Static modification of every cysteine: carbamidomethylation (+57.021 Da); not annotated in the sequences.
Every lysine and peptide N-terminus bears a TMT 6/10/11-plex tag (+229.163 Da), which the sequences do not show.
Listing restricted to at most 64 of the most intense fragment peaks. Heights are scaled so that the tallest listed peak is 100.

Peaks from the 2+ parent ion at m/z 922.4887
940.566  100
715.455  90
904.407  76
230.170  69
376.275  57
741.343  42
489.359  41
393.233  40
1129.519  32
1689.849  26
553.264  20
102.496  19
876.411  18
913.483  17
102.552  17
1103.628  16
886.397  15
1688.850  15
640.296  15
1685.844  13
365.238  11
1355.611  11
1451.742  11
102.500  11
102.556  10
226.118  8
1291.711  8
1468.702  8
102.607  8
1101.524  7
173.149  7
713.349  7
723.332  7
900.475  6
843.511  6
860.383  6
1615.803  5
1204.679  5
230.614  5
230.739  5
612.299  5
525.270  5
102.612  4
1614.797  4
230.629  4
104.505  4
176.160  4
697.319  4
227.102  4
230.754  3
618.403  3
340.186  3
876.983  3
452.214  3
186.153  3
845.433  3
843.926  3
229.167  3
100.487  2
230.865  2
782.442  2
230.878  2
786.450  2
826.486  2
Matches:
* YCSTYPQPELK 0.99
PTMs: only the fixed ones
Chemical formula: C78[13C]8H132N16[15N]2O24S
Theoretical neutral mass: 1842.9592 Da
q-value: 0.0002
Order not shown by the fragments: none
Fragment assignments: y6 (940.566); y4 (715.455); b5 (904.407); tag ion (230.170); y1 (376.275); b4 (741.343); y2 (489.359); b1 (393.233); b7 (1129.519); b2 (553.264); a5 (876.411); precursor-H2O^2 (913.483); y7 (1103.628); b5-H2O (886.397); b3 (640.296); a1 (365.238); b9 (1355.611); y10 (1451.742); int. PQ (226.118); y9 (1291.711); b10 (1468.702); a7 (1101.524); a4 (713.349); b4-H2O (723.332); y5 (843.511); y8 (1204.679); a3 (612.299); a2 (525.270); int. PE (227.102); y3 (618.403); int. PEL (340.186); int. PQPE (452.214); y5-NH3 (826.486)

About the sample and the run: Origin (species): Oceanidesulfovibrio marinus. Sample conditions: run type: fraction series; strain: CS1; material: cells. The digesting enzyme was trypsin. The mass spectrometer used was Q Exactive Plus, with HCD as the fragmentation method.